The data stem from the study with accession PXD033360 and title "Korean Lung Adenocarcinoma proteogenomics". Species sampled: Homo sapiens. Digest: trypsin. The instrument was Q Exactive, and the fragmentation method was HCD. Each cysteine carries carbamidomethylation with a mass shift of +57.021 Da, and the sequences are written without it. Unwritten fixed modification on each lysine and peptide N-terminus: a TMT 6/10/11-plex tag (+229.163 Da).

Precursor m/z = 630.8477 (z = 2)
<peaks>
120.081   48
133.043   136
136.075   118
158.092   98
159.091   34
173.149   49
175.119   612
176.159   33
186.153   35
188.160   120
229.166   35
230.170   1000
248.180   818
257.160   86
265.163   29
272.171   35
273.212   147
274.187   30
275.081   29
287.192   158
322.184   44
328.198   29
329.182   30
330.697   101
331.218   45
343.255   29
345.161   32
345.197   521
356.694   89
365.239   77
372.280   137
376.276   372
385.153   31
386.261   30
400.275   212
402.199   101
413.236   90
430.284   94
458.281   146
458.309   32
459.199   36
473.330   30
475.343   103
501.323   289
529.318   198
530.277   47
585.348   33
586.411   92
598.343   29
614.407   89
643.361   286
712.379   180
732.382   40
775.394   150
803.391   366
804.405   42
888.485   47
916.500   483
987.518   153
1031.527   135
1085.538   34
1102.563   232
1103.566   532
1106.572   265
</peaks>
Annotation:
y1 +R 175.12
y2 +V 274.19
y4 +LA 458.31
y6 +NC 732.38
y8 +IA 916.50
b1 +D 345.20
b2 +I 458.28
b3 +A 529.32
b4 +N 643.36
b5 +C 803.39
b7 +LA 987.52
y1-NH3 158.09
y2-NH3 257.16
y3-NH3 328.20
a2 430.28
a3 501.32
a5 775.39
int CLA 345.16
int IANC 459.20
Imm-C(cam) 133.04
intact tag 230.17
ID: DIANCLAVR
Estimated confidence: very high
PTMs: only the fixed ones; Elemental formula: C50[13C]4H94N15[15N]O16S; Monoisotopic mass: 1259.6859 Da; Precursor mass error: -4.0 ppm; Intensity explained: 49%; Bond coverage: 7 of 8; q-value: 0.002; Organism: Homo sapiens